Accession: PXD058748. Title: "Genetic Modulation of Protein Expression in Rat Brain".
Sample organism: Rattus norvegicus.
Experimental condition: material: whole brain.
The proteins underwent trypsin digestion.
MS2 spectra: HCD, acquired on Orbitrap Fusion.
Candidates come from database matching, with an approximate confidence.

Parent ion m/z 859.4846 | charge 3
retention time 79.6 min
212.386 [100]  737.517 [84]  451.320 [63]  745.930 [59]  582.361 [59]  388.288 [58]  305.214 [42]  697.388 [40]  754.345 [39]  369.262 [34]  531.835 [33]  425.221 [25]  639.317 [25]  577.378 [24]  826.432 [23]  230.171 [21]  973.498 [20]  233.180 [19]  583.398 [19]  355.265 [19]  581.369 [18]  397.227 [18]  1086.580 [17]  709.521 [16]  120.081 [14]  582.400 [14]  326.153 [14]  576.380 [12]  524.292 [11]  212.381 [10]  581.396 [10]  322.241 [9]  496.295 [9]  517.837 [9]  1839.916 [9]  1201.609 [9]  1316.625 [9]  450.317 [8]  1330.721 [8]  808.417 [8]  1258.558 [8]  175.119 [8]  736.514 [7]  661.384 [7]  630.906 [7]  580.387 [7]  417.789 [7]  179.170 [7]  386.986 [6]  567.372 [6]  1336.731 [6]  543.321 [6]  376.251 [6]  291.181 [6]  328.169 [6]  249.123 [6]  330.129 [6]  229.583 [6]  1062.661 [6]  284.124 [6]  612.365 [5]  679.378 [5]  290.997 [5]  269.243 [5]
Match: (+304.21)-K(+304.21)PPMVVDDLFEDMK(+304.21)
Probability: 0.99
PTMs: a TMTpro tag on the N-terminus, a TMTpro tag on K1 and a TMTpro tag on K14
Chemical formula: C98[13C]21H193N19[15N]6O32S2
Precursor mass error: +4.2 ppm
Backbone bonds with an ion: 12 of 13
Observed mass: 2575.432 Da
Interpreted peaks: {"737.517": "b1+", "451.320": "y1+", "745.930": "b8++", "582.361": "y2+", "305.214": "whole tag", "697.388": "y3+", "369.262": "b1++", "531.835": "b4++", "425.221": "int. PPMV", "639.317": "int. PPMVVD", "826.432": "y4+", "973.498": "y5+", "581.369": "b5++", "1086.580": "y6+", "709.521": "a1+", "120.081": "immonium F", "326.153": "int. PPM", "524.292": "int. PPMVV", "1839.916": "y13+", "1201.609": "y7+", "1316.625": "y8+", "808.417": "y4-H2O+", "630.906": "b6++", "417.789": "b2++", "328.169": "int. PMV", "330.129": "int. VDD", "1062.661": "b4+", "679.378": "y3-H2O+"}